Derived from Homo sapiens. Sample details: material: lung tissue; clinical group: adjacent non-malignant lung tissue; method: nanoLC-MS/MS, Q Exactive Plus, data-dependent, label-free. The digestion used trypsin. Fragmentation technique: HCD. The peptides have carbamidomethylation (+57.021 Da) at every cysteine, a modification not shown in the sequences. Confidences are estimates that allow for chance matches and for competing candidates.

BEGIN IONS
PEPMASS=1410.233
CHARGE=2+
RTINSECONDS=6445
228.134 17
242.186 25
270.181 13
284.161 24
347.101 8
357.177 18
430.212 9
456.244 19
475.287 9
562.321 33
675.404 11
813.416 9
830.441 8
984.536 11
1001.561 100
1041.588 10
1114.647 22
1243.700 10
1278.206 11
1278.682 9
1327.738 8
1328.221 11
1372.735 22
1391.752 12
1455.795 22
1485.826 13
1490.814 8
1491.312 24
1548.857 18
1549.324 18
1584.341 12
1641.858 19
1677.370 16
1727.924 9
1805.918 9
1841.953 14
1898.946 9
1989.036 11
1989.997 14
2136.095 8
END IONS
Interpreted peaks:
mz,ion
475.287,y4
562.321,y5 +S
675.404,y6 +I
1001.561,y9 +PTQ
1114.647,y10 +L
1243.700,y11 +E
1372.735,y12 +E
1485.826,y13 +I
1727.924,y15 +NQ
1841.953,y16 +N
1989.036,y17 +F
2136.095,y18 +F
228.134,b2 +NL
357.177,b3 +E
456.244,b4 +V
830.441,b7 +LNF
984.536,y9-NH3
813.416,b7-NH3
Candidate peptides: {"NLEVLNFFNNQIEELPTQISSLQK selected as M+1": 0.90}
Theoretical neutral mass: 2817.4549 Da; Cleavages seen: 15 of 23; Taxon: Homo sapiens; Measured neutral mass: 2818.451 Da (M+1 peak)